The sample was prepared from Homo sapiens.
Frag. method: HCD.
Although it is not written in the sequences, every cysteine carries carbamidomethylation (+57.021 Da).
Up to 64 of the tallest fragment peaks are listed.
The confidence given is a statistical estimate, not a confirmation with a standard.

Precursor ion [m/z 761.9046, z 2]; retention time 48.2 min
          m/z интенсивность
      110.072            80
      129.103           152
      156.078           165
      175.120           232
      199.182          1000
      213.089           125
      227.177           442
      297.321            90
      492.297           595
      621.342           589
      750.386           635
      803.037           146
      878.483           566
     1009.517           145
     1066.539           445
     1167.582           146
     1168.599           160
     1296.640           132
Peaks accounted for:
ion	m/z
y1	175.120
y4	492.297
y5	621.342
y6	750.386
y7	878.483
y8	1009.517
y9	1066.539
y10	1167.582
y11	1296.640
b2	227.177
a2	199.182
Interpretation: LLETGMKEEGLFR (99%)
Molecular formula: C67H111N17O21S | Bond coverage: 9 of 12 | From protein: Rho GTPase-activating protein 17 (ARHGAP17, Q68EM7) | Location: 276-288 | Residues the ladder does not order: G10-F12